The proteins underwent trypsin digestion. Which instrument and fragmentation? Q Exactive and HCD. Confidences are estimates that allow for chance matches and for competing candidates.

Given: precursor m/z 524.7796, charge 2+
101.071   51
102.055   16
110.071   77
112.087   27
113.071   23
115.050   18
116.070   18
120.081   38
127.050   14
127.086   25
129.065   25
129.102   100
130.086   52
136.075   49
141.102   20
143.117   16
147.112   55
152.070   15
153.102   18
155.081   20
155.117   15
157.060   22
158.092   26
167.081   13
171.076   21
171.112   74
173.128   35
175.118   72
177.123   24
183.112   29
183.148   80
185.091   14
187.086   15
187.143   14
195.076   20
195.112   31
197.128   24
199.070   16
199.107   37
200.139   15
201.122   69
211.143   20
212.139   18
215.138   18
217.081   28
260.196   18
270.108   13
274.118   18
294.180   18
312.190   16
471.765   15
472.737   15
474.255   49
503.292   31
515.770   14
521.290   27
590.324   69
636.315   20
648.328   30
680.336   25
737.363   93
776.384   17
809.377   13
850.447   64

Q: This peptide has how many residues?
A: Residues: 10.

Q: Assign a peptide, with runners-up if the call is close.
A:
  TPITDSSSIK	99%

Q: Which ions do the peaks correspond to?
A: y1-18 (129.102) | y1-17 (130.086) | y1 (147.112) | a2 (171.112) | b2 (199.107) | y2 (260.196) | b3-18 (294.180) | b3 (312.190) | y9^2 (474.255) | precursor-18^2 (515.770) | y5 (521.290) | y6 (636.315) | y7 (737.363) | y8 (850.447)